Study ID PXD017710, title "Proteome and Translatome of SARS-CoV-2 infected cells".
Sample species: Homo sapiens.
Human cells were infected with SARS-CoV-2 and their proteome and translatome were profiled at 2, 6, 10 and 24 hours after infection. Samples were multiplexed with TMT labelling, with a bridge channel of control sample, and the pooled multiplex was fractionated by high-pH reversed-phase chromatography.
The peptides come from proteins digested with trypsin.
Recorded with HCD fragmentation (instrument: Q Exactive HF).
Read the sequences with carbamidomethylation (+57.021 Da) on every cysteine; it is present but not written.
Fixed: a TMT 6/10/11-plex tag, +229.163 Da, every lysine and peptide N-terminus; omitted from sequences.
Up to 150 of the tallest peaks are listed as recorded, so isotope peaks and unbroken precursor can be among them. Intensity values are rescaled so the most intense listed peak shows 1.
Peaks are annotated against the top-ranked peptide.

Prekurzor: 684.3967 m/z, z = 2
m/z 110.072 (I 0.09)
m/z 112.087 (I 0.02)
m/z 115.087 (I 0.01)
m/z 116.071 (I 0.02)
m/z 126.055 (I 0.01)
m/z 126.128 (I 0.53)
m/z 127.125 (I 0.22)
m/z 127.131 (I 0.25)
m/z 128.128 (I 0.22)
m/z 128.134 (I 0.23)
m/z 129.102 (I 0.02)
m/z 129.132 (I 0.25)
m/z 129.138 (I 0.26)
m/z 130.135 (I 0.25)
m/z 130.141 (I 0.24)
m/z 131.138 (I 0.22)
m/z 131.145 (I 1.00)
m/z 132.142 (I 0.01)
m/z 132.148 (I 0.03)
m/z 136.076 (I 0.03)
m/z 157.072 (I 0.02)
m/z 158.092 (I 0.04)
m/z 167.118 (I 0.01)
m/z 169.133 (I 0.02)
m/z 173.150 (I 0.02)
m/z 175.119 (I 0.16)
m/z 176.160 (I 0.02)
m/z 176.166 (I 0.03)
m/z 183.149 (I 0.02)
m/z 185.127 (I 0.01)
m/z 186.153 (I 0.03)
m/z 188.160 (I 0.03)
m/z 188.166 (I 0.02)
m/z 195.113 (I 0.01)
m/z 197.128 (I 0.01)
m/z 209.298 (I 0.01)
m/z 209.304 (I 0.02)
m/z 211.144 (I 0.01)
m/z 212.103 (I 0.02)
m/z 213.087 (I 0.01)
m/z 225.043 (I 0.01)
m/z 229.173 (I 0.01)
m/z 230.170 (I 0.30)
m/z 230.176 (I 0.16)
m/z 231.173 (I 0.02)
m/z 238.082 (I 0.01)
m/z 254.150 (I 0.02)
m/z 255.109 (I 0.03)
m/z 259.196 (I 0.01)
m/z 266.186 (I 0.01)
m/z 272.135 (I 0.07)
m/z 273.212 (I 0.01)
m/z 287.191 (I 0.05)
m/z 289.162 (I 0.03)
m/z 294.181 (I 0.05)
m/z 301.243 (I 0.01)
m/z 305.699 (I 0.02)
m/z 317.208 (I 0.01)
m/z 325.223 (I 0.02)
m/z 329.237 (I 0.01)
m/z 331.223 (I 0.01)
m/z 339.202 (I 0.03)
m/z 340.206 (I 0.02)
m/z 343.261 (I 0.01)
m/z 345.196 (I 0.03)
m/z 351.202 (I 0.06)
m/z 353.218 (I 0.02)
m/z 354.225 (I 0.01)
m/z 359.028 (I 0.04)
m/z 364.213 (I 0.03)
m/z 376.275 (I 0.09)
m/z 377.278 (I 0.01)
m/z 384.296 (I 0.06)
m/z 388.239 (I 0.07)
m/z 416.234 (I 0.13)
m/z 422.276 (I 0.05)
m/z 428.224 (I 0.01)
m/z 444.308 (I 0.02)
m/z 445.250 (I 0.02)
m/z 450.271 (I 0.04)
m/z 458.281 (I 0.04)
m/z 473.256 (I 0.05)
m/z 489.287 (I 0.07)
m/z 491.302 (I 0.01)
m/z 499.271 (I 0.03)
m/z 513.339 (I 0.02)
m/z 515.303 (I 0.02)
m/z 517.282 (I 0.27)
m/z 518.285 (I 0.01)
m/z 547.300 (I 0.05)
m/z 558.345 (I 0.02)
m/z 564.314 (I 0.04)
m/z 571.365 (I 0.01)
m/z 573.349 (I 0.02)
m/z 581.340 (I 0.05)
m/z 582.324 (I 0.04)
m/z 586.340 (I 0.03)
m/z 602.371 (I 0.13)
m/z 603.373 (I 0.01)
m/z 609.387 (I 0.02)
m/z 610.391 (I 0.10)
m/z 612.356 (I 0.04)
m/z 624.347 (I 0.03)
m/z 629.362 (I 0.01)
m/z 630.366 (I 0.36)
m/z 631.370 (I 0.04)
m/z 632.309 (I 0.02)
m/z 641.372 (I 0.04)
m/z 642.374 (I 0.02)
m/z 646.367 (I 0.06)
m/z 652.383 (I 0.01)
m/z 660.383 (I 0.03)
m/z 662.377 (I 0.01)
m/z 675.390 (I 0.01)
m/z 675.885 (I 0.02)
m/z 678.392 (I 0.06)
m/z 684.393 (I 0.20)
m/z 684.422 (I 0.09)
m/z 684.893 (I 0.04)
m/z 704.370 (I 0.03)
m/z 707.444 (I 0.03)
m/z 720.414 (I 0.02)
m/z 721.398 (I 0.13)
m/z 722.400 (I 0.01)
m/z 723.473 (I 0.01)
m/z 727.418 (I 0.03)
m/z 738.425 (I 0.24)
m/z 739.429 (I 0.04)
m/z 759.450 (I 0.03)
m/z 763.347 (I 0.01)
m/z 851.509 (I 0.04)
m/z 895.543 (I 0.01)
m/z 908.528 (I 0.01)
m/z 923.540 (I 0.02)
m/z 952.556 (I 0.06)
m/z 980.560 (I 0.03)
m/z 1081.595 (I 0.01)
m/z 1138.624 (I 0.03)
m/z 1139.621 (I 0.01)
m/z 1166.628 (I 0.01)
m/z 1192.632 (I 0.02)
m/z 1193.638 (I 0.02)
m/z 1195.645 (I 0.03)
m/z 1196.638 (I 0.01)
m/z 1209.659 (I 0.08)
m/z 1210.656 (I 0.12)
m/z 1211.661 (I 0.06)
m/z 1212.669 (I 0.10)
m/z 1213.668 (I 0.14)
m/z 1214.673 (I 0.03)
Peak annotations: 175.119 y1, 289.162 y2, 445.250 y4, 641.372 y6, 738.425 y7, 851.509 y8, 952.556 y9, 1081.595 y10, 287.191 b1, 416.234 b2, 517.282 b3, 630.366 b4, 727.418 b5, 923.540 b7, 980.560 b8, 158.092 y1-NH3, 272.135 y2-NH3, 428.224 y4-NH3, 624.347 y6-NH3, 721.398 y7-NH3, 499.271 b3-H2O, 612.356 b4-H2O, 259.196 a1, 388.239 a2, 489.287 a3, 602.371 a4, 895.543 a7, 675.390 precursor-H2O^2, 675.885 precursor-NH3^2, 684.393 precursor^2, 254.150 int. PVG, 294.181 int. PPV, 351.202 int. PPVG, 353.218 int. PVGV, 450.271 int. PPVGV, 564.314 int. PPVGVN, 112.087 immonium R-NH3, 230.170 whole tag, 126.128 tag reporter, 127.125 tag reporter, 127.131 tag reporter, 128.128 tag reporter, 128.134 tag reporter, 129.132 tag reporter, 129.138 tag reporter, 130.135 tag reporter, 130.141 tag reporter, 131.138 tag reporter, 131.145 tag reporter, 132.142 tag reporter isotope, 132.148 tag reporter isotope, 231.173 whole tag isotope, 518.285 b3 isotope, 603.373 a4 isotope, 631.370 b4 isotope, 642.374 y6 isotope, 684.893 precursor^2 isotope, 722.400 y7-NH3 isotope, 739.429 y7 isotope
ID: GETLPPVGVNR [0.99]
Elemental formula: C57[13C]4H103N16[15N]O18 | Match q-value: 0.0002 | Measured neutral mass: 1366.779 Da